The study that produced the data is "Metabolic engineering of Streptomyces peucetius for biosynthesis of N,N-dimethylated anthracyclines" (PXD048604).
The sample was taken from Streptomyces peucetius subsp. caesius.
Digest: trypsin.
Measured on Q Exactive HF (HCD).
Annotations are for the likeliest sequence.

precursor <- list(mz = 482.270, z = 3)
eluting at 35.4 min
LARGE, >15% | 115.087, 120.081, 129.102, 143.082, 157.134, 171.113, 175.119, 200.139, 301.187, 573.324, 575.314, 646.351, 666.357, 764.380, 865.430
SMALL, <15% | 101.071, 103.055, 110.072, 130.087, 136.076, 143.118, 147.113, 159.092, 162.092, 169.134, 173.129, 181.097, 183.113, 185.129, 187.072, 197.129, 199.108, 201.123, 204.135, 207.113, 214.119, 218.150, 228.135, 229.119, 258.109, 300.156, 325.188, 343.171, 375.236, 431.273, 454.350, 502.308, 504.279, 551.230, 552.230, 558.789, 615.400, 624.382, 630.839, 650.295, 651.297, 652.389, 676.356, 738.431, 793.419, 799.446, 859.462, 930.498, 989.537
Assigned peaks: {"F immonium": 120.081, "a_2": 157.134, "y_1": 175.119, "b_2": 185.129, "b_3": 300.156, "internal-ADR": 343.171, "y_3": 375.236, "y_4": 504.279, "y_10++": 573.324, "y_5": 575.314, "y_11++": 630.839, "y_6": 646.351, "y_12++": 666.357, "y_7": 793.419, "b_7": 799.446, "y_9": 989.537}
What it could be:
* IADRPVFAAETVR	confident, 99%
Mods: none | Monoisotopic mass: 1443.7834 Da | Explained intensity: 37% | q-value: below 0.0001 | Measured neutral mass: 1443.788 Da | Order not shown by the fragments: P5-V6, T11-V12